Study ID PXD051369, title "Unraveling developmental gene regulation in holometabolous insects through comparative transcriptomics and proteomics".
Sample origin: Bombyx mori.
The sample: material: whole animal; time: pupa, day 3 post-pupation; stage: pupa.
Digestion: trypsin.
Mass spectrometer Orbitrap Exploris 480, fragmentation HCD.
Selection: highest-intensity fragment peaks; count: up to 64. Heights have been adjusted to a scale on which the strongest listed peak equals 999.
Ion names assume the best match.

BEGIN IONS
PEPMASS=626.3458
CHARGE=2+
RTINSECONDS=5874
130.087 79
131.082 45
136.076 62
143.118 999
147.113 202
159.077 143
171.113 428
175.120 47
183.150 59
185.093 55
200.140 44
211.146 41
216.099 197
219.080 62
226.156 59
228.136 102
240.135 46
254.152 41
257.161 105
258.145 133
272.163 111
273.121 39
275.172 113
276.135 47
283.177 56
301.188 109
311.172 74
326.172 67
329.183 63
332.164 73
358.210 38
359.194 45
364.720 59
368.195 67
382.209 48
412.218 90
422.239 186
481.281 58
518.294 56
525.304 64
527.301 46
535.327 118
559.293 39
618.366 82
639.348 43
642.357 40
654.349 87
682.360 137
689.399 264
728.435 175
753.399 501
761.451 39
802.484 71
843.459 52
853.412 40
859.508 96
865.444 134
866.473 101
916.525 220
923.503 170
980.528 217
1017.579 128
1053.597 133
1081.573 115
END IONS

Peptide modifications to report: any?
Yes, this peptide has oxidation on M8.

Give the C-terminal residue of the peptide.
K = lysine.

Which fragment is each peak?
y1 +K (147.113); y2 +Q (275.172); y3 +F (422.239); y4 +L (535.327); y5 +M(ox) (682.360); y6 +A (753.399); y8 +GI (923.503); y9 +G (980.528); y10 +T (1081.573); b2 +GL (171.113); b3 +T (272.163); b4 +G (329.183); y1-NH3 (130.087); y2-H2O (257.161); y2-NH3 (258.145); y4-NH3 (518.294); y5-CH4SO (618.366); y6-CH4SO (689.399); y7-CH4SO (802.484); y8-CH4SO (859.508); y9-CH4SO (916.525); y10-CH4SO (1017.579); b3-H2O (254.152); b4-H2O (311.172); b5-H2O (368.195); b6-H2O (481.281); a2 (143.118); a4 (301.188); int TG-CO (131.082); int TG (159.077); int TGG (216.099); int AM(ox) (219.080); int GGI (228.136); int FQ (276.135); int IAM(ox) (332.164)

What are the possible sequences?
GLTGGIAM(ox)LFQK
Confidence: 0.99

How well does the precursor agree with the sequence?
The calculated m/z is 626.3419, so the error is +6.2 ppm.